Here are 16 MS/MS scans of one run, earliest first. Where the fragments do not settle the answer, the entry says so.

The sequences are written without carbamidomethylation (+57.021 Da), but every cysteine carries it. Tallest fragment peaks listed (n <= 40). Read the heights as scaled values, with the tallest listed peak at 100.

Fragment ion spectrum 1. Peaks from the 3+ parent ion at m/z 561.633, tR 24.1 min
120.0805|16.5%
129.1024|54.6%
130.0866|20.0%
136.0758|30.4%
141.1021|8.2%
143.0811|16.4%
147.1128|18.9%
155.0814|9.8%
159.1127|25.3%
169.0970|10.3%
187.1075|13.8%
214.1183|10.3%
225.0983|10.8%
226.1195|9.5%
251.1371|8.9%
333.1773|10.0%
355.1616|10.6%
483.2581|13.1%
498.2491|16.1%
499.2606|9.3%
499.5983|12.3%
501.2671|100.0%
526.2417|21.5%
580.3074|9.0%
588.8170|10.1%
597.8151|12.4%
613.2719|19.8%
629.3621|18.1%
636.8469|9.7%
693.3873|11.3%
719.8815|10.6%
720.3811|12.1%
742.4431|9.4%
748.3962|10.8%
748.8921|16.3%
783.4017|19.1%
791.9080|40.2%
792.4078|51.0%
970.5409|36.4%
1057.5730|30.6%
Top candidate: VSGPFHSPMLKPAGEK at M+1, very high
Intensity explained: 78%
Marked peaks: y1 (147.1128); y3 (333.1773); y5 (501.2671); y5++ (251.1371); y6 (629.3621); y7 (742.4431); y9 (970.5409); y10 (1057.5730); y11++ (597.8151); y13++ (719.8815); y14++ (748.3962); y14+++ (499.2606); y15++ (791.9080); b2 (187.1075); y1-H2O (129.1024); y1-NH3 (130.0866); y5-H2O (483.2581); y11-H2O++ (588.8170); b2-H2O (169.0970); b3-H2O (226.1195); a2 (159.1127); internal-GP (155.0814); internal-HS (225.0983); internal-PAGE (355.1616); imm. F (120.0805); y14+++ iso1 (499.5983); y13++ iso1 (720.3811); y14++ iso1 (748.8921); y15++ iso1 (792.4078)

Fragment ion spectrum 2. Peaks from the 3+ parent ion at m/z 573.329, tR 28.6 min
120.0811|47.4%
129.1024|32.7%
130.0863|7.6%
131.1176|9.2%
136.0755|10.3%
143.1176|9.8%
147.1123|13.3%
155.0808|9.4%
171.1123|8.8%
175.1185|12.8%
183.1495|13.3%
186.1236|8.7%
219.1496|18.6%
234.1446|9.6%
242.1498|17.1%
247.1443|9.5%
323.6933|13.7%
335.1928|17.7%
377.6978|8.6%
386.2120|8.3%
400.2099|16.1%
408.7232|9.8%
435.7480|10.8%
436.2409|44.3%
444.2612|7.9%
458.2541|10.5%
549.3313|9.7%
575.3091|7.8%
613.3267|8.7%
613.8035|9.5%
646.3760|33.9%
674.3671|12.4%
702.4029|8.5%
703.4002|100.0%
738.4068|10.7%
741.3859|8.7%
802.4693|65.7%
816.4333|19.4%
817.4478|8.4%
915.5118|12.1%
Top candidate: IQKGQFNVVGPITTSK at M+1, very high
Intensity explained: 76%
Marked peaks: y1 (147.1123); y2 (234.1446); y3 (335.1928); y4 (436.2409); y5 (549.3313); y6 (646.3760); y6++ (323.6933); y7 (703.4002); y8 (802.4693); y13++ (674.3671); y14++ (738.4068); b2 (242.1498); b6 (702.4029); b7 (816.4333); b7++ (408.7232); b8 (915.5118); b8++ (458.2541); y1-H2O (129.1024); y1-NH3 (130.0863); b7-NH3++ (400.2099); internal-GP (155.0808); internal-KG (186.1236); imm. F (120.0811)

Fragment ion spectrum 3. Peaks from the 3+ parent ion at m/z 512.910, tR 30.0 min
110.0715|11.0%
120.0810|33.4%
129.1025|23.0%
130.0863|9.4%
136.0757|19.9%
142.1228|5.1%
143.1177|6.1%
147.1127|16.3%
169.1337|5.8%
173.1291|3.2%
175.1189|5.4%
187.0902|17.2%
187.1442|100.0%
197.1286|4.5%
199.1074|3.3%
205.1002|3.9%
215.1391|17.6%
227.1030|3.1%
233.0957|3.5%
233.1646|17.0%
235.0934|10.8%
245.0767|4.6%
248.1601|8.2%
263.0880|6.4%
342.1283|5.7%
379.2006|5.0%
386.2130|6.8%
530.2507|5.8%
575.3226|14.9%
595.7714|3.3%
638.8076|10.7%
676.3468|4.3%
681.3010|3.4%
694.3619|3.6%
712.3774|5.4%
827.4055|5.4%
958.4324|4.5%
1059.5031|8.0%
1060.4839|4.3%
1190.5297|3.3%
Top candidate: TIMMTMDHPVMTK at M+1, very high
Intensity explained: 62%
Marked peaks: y1 (147.1127); y2 (248.1601); y3 (379.2006); y5 (575.3226); y6 (712.3774); y7 (827.4055); y9 (1059.5031); y9++ (530.2507); y10 (1190.5297); y10++ (595.7714); b2 (215.1391); y1-H2O (129.1025); y1-NH3 (130.0863); y6-H2O (694.3619); b2-H2O (197.1286); a2 (187.1442); internal-MT-CO (205.1002); internal-MT (233.0957); internal-MM-CO (235.0934); internal-MM (263.0880); imm. H (110.0715)

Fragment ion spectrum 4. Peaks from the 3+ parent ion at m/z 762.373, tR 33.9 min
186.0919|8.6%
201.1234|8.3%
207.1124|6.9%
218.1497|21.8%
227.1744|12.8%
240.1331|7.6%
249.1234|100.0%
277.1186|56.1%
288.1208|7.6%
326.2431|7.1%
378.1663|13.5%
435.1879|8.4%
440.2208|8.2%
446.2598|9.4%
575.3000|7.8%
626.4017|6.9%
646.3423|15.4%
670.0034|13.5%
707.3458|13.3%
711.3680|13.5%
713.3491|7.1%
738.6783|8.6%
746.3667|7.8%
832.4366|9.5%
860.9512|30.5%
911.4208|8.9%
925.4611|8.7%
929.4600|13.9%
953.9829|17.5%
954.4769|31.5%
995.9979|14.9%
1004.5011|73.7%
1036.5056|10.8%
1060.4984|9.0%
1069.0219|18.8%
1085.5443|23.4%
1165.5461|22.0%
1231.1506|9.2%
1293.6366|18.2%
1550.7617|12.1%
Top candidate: FETGEGIEKKEENFAEEVAK at M+1, very high
Intensity explained: 80%
Marked peaks: y2 (218.1497); y4 (446.2598); y5 (575.3000); y6 (646.3423); y9 (1036.5056); y10 (1165.5461); y11 (1293.6366); y12++ (711.3680); y13 (1550.7617); y14++ (832.4366); y15++ (860.9512); y16++ (925.4611); y17++ (953.9829); y18++ (1004.5011); y18+++ (670.0034); y19++ (1069.0219); b2 (277.1186); b3 (378.1663); b4 (435.1879); y2-NH3 (201.1234); y18-NH3++ (995.9979); b16-NH3++ (911.4208); b19-H2O++ (1060.4984); a2 (249.1234); internal-ETG (288.1208); y17++ iso1 (954.4769)

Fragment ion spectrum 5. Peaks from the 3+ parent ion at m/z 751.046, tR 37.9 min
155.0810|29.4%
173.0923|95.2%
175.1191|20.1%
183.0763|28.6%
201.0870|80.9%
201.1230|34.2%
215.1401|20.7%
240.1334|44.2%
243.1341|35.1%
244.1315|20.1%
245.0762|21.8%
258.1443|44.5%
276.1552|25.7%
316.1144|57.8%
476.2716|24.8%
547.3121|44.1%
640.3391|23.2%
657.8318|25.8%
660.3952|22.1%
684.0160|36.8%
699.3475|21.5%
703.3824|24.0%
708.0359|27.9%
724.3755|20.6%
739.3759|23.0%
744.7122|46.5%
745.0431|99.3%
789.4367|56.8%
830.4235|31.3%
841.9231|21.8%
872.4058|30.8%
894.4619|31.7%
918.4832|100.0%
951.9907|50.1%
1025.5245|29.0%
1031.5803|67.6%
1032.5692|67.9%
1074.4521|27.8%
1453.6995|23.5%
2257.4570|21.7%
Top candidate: EAFDKENQEKLEEIASLEK at M+1, very high
Intensity explained: 69%
Marked peaks: y2 (276.1552); y4 (476.2716); y5 (547.3121); y6 (660.3952); y7 (789.4367); y8 (918.4832); y9 (1031.5803); y14++ (830.4235); y15++ (894.4619); y16++ (951.9907); y17++ (1025.5245); y17+++ (684.0160); b2 (201.0870); y2-H2O (258.1443); b2-H2O (183.0763); b9-NH3 (1074.4521); b11-H2O++ (657.8318); a2 (173.0923); precursor-H2O+++ (744.7122); precursor-NH3+++ (745.0431); internal-SL (201.1230); internal-LE-CO (215.1401); internal-LE (243.1341); internal-DK (244.1315)

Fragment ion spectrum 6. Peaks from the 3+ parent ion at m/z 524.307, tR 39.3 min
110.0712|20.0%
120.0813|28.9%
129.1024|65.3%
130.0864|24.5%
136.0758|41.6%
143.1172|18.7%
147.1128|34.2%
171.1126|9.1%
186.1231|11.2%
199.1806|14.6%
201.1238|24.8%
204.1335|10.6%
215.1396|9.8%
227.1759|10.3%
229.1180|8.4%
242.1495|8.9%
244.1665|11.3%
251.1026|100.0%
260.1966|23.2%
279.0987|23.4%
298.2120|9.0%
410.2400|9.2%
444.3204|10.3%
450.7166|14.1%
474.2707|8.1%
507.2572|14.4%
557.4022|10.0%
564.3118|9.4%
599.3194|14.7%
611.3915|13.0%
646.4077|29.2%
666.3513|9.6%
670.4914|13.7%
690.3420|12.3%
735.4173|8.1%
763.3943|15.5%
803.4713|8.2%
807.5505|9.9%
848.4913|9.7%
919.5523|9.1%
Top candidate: DYAGKEVHLIAILK at M+1, very high
Intensity explained: 72%
Marked peaks: y1 (147.1128); y2 (260.1966); y4 (444.3204); y5 (557.4022); y6 (670.4914); y7 (807.5505); y12++ (646.4077); b2 (279.0987); b8++ (450.7166); b9++ (507.2572); b11++ (599.3194); y1-H2O (129.1024); y1-NH3 (130.0864); a2 (251.1026); internal-GK (186.1231); internal-LI-CO (199.1806); internal-EV-CO (201.1238); internal-LI (227.1759); internal-EV (229.1180); internal-LIA (298.2120); imm. H (110.0712); imm. Y (136.0758)

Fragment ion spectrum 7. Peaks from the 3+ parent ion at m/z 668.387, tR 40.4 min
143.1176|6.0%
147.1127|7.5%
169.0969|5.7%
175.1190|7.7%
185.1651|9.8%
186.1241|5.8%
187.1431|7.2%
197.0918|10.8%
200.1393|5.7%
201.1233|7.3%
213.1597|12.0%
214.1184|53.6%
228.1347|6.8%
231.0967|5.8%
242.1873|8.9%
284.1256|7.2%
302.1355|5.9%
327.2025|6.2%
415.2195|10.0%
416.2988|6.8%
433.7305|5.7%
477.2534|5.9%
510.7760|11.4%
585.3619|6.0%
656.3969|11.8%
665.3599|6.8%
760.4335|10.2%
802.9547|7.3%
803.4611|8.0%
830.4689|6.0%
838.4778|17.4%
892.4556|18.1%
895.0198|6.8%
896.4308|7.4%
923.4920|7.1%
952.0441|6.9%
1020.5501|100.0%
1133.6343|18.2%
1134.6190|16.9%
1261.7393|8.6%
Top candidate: VNIATELKIPYSQELRK at M+1, very high
Intensity explained: 71%
Marked peaks: y1 (147.1127); y3 (416.2988); y6 (760.4335); y7 (923.4920); y8 (1020.5501); y8++ (510.7760); y9 (1133.6343); y10 (1261.7393); y13++ (802.9547); y14++ (838.4778); y15++ (895.0198); y16++ (952.0441); b2 (214.1184); b3 (327.2025); y3-NH3++ (200.1393); b2-NH3 (197.0918); a2 (186.1241); internal-NI (228.1347); internal-TE (231.0967); internal-LK (242.1873); internal-ATE-H2O (284.1256); internal-ATE (302.1355); internal-IATE (415.2195); y13++ iso1 (803.4611)

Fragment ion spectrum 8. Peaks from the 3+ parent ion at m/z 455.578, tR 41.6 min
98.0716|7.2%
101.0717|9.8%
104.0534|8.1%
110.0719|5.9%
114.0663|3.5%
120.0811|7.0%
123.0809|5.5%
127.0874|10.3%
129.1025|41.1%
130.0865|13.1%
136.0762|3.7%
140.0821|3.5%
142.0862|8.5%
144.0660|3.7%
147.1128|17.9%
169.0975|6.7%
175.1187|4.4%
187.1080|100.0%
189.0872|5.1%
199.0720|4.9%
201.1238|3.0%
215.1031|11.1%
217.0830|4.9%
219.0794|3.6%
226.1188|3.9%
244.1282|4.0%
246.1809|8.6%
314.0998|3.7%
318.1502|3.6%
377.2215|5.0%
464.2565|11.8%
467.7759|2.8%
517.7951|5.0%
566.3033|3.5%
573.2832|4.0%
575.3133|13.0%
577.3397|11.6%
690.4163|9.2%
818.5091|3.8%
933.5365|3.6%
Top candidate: DVDTDKILSMVK at M+1, very high
Intensity explained: 76%
Marked peaks: y1 (147.1128); y2 (246.1809); y3 (377.2215); y4 (464.2565); y5 (577.3397); y6 (690.4163); y7 (818.5091); y8 (933.5365); y9++ (517.7951); y10++ (575.3133); b2 (215.1031); y1-H2O (129.1025); y1-NH3 (130.0865); y10-H2O++ (566.3033); a2 (187.1080); internal-DT-CO (189.0872); internal-DT-H2O (199.0720); internal-LS (201.1238); internal-DT (217.0830); internal-SM (219.0794); internal-DK (244.1282); internal-SMV (318.1502); imm. M (104.0534)

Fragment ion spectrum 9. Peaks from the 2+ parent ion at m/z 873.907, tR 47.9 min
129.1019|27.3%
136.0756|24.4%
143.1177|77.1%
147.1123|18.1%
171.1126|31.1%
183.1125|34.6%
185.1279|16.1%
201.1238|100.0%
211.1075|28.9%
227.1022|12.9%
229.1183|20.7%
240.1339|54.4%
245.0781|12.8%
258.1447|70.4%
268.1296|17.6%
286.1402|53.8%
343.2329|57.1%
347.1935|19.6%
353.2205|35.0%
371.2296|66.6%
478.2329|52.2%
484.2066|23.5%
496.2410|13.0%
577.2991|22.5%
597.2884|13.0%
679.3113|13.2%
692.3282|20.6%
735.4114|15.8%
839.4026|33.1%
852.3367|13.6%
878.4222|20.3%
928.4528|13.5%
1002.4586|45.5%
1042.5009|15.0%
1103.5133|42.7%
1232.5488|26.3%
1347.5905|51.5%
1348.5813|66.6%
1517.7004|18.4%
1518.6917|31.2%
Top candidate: EVGIDETYFDVMAEK at M+1, very high
Intensity explained: 65%
Marked peaks: y1 (147.1123); y3 (347.1935); y4 (478.2329); y5 (577.2991); y6 (692.3282); y7 (839.4026); y8 (1002.4586); y9 (1103.5133); y10 (1232.5488); y11 (1347.5905); y13 (1517.7004); b2 (229.1183); b3 (286.1402); y1-H2O (129.1019); b2-H2O (211.1075); b3-H2O (268.1296); b5-H2O (496.2410); a2 (201.1238); a3 (258.1447); internal-GI-CO (143.1177); internal-GI (171.1126); internal-DE (245.0781); imm. Y (136.0756); y13 iso1 (1518.6917)

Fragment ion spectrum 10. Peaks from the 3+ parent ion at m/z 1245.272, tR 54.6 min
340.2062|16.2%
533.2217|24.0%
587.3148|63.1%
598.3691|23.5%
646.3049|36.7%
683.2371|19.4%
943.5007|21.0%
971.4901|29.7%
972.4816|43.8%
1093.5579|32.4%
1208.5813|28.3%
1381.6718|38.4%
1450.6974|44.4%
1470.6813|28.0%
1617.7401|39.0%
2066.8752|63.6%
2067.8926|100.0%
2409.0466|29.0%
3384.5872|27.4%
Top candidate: TVLEDYIHPTVGLKVPDEECDLDYTLEPVTDR at M+2, low
Marked peaks: y5 (587.3148); y9 (1093.5579); y10 (1208.5813); y17 (2066.8752); b8 (971.4901); y17 iso1 (2067.8926)

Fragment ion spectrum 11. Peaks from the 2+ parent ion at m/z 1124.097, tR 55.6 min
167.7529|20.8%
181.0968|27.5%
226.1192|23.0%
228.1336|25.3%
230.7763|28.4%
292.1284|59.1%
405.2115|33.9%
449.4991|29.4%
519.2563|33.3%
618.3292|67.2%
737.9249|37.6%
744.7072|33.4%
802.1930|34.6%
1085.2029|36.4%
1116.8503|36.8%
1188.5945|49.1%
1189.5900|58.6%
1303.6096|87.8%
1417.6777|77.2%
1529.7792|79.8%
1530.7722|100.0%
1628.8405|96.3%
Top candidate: YQLNVVLLDGENDVANQITK at M+1, high
Intensity explained: 64%
Marked peaks: y11 (1188.5945); y12 (1303.6096); y14 (1529.7792); y15 (1628.8405); b2 (292.1284); b3 (405.2115); b4 (519.2563); b5 (618.3292); internal-LN (228.1336); y11 iso1 (1189.5900); y14 iso1 (1530.7722)

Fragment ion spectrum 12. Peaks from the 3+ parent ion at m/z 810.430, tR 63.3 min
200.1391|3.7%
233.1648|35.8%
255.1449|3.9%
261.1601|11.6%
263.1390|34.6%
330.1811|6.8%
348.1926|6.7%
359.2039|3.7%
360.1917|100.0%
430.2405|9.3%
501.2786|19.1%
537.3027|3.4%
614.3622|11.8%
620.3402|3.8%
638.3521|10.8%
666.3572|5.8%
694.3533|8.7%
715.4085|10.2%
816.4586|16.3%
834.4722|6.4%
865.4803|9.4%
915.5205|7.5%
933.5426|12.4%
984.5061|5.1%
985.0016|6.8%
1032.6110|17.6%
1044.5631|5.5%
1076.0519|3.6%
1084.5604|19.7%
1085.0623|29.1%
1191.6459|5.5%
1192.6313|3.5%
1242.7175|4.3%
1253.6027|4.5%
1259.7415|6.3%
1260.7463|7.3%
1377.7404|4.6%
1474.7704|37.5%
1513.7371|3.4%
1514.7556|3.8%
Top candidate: FISLLENHPWFEVTTLAASPR at M+1, very high
Intensity explained: 51%
Marked peaks: y3 (359.2039); y4 (430.2405); y5 (501.2786); y6 (614.3622); y7 (715.4085); y8 (816.4586); y9 (915.5205); y10 (1044.5631); y11 (1191.6459); y13 (1474.7704); y17++ (984.5061); y19++ (1084.5604); b2 (261.1601); b3 (348.1926); b12 (1513.7371); y2-NH3 (255.1449); y19-NH3++ (1076.0519); b3-H2O (330.1811); a2 (233.1648); y17++ iso1 (985.0016); y19++ iso1 (1085.0623)

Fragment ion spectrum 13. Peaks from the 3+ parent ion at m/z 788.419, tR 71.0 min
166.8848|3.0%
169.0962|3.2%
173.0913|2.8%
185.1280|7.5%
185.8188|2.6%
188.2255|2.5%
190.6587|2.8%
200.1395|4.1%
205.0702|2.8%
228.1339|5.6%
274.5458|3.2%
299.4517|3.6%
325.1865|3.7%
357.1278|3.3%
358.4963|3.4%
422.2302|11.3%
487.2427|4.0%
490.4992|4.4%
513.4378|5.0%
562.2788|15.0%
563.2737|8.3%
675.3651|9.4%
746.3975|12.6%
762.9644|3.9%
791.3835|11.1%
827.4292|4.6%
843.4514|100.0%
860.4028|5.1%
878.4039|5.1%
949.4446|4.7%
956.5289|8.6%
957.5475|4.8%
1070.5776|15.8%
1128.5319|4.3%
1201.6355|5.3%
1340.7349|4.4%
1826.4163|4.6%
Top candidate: LAACFLDSLSTLNLPAIGCGIR at M+1, high
Intensity explained: 75%
Marked peaks: y5 (562.2788); y6 (675.3651); y7 (746.3975); y8 (843.4514); y8++ (422.2302); y9 (956.5289); y10 (1070.5776); b2 (185.1280); b5 (563.2737); b7 (791.3835); b8 (878.4039); y4-H2O (487.2427); b8-H2O (860.4028); internal-PA (169.0962); internal-LN-CO (200.1395); internal-LN (228.1339); internal-NLP (325.1865)

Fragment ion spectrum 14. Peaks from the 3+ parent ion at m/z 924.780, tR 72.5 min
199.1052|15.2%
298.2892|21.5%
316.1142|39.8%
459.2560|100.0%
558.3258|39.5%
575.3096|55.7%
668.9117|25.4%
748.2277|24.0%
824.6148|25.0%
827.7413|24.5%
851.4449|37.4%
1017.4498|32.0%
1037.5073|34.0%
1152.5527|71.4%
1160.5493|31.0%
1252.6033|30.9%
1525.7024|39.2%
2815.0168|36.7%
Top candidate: EDAVSAGLYEVIGSEVDDAYIAEVEK at M+1, low
Marked peaks: y5 (575.3096); y7 (851.4449); y9 (1037.5073); y10 (1152.5527); b3 (316.1142); b10-H2O (1017.4498)

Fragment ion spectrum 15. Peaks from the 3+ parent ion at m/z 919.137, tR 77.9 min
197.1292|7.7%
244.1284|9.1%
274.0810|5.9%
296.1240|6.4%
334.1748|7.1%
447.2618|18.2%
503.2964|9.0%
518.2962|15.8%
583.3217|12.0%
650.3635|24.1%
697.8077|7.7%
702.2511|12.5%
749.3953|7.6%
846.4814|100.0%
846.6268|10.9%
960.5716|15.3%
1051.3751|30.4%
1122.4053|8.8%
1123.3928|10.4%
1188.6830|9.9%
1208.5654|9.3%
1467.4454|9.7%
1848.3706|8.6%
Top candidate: IGYIIAPCEAEDYADLLPVFIASGR at M+2, low
Marked peaks: y5 (503.2964); y6 (650.3635); y8 (846.4814); b3 (334.1748); b4 (447.2618); internal-PV (197.1292)

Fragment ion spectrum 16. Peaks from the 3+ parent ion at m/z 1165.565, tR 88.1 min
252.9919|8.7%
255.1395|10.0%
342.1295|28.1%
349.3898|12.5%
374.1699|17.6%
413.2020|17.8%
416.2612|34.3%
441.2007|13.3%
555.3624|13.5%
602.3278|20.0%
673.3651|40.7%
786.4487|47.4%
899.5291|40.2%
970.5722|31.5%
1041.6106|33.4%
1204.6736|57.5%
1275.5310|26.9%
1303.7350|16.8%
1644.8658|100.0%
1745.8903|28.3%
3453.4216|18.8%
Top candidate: LACSPDDTLGNMPFEVTPEDVYAAIIAADALGR at M+2, high
Intensity explained: 82%
Marked peaks: y4 (416.2612); y6 (602.3278); y7 (673.3651); y8 (786.4487); y9 (899.5291); y10 (970.5722); y11 (1041.6106); y12 (1204.6736); y13 (1303.7350); y16 (1644.8658); b12 (1275.5310); internal-PED (342.1295); internal-PFE (374.1699); internal-PEDV (441.2007)

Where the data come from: Species listed for the study: Anaerostipes caccae and Pseudoramibacter alactolyticus. The proteins were cleaved with trypsin. Instrument and fragmentation method: Q Exactive, HCD.